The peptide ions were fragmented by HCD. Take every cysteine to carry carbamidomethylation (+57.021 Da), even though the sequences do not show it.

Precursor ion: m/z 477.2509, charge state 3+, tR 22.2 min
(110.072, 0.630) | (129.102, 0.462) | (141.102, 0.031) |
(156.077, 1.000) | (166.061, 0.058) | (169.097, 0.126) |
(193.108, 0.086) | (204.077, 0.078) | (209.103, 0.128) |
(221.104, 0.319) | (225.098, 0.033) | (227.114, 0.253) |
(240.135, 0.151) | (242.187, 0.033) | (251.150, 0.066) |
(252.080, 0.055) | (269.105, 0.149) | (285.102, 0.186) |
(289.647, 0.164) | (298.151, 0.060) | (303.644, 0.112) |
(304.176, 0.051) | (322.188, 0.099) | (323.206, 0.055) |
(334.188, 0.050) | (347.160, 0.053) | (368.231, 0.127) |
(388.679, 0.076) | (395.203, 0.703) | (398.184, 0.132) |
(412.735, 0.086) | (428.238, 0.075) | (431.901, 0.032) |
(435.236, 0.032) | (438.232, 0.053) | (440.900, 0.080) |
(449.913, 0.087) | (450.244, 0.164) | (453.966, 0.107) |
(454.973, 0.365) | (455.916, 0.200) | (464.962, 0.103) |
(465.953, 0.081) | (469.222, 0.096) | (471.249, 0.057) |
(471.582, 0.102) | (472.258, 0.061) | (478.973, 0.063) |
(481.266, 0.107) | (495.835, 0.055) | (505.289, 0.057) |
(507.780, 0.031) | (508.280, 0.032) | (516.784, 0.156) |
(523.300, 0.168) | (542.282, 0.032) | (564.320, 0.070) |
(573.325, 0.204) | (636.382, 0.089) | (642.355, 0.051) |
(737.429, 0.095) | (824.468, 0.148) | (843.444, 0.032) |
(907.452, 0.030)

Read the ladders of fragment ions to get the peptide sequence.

Precursor: m/z 477.2509; charge: 3+; neutral mass: 1428.731 Da.

y series, read from the C-terminus, beginning at water plus a proton (19.018):
y1 156.077: +137.059 = H
y2 227.114: +71.037 = A
y3 298.151: +71.037 = A
y4 395.203: +97.052 = P
y5 523.300: +128.097 = K
y6 636.382: +113.082 = L/I
y7 737.429: +101.047 = T
y8 824.468: +87.039 = S
Gap from the last y ion to MH+: 605.27 = an unread stretch

b ladder as read from the N-terminus, with a proton (1.007) as the base:
b2 285.102: +284.095 = a gap that may be H + M(+15.99) (this step gives no order)
b3 398.184: +113.082 = L/I
b4 469.222: +71.038 = A
b? 907.452: +438.230 = an unread stretch

Between the cleavages of b 469.222 and y 824.468, by the precursor mass: 137.06 = H

These singly charged ions give only part of the sequence: [284.095 Da]LAHSTLKPAAH. L stands for leucine or isoleucine, which have the same mass.

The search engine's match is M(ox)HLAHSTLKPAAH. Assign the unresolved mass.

Gap 284.095 -> M(ox)H (284.094)
Calculated mass 1428.730 Da; observed 1428.731 Da.

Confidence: high, 99%
Ions assigned:
y1	156.077
y4	395.203
immonium H	110.072
b2-CH4SO	221.104
y2	227.114
y11(2+)	573.325
prec-CH4SO(3+)	455.916
b2	285.102
y5	523.300
y10(2+)	516.784
PAA internal	240.135
y8	824.468
b3	398.184
y2-H2O	209.103
KPAA internal	368.231
PA internal	169.097
b5(2+)	303.644
y9(2+)	481.266
HLA internal	322.188
b4	469.222
y7	737.429
y6	636.382
y8(2+)	412.735
b7-H2O(2+)	388.679
y12(3+)	428.238
y11-H2O(2+)	564.320
HL internal	251.150
y9-H2O(2+)	472.258
y3	298.151
prec-H2O(3+)	471.249
b6(2+)	347.160
b3-CH4SO	334.188
HS internal	225.098
LK internal	242.187
b5-CH4SO	542.282
y10-H2O(2+) M+1	508.280
b8-CH4SO	843.444
PA-CO internal	141.102
y10-H2O(2+)	507.780
b8	907.452